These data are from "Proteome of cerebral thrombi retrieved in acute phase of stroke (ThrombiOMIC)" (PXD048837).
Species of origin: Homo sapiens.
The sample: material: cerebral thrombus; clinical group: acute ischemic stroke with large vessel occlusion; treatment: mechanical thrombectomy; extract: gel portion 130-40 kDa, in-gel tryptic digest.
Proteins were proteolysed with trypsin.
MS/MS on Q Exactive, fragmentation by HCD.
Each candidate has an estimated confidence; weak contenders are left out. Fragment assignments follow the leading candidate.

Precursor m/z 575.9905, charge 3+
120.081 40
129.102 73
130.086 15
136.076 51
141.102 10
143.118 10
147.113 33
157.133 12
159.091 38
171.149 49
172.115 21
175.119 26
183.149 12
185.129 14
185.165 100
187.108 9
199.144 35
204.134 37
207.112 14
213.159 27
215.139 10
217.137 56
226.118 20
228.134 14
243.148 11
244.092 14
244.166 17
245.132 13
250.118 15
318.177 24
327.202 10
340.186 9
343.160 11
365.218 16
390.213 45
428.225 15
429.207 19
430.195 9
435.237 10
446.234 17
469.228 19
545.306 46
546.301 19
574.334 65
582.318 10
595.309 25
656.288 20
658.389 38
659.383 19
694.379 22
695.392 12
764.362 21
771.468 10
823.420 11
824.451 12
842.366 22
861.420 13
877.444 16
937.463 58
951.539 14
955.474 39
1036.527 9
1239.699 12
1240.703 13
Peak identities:
129.10 → y1-H2O
130.09 → y1-NH3
147.11 → y1
187.11 → y2-NH3
204.13 → y2
217.14 → a2
245.13 → b2
318.18 → y3
340.19 → internal PIE
428.23 → y4-H2O
429.21 → y4-NH3
446.23 → y4
469.23 → internal PIEE
545.31 → y5
658.39 → y6
695.39 → internal PIEEII
771.47 → y7
1239.70 → y11
1240.70 → y11 iso1
Top hit: MLNKPIEEIIVQNGK [very high]
PTMs: none; Mass error: +0.1 ppm; Backbone bonds with an ion: 9 of 14; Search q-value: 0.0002; Protein match: Rab GDP dissociation inhibitor beta (GDI2, P50395); Specificity: one end was not made by the enzyme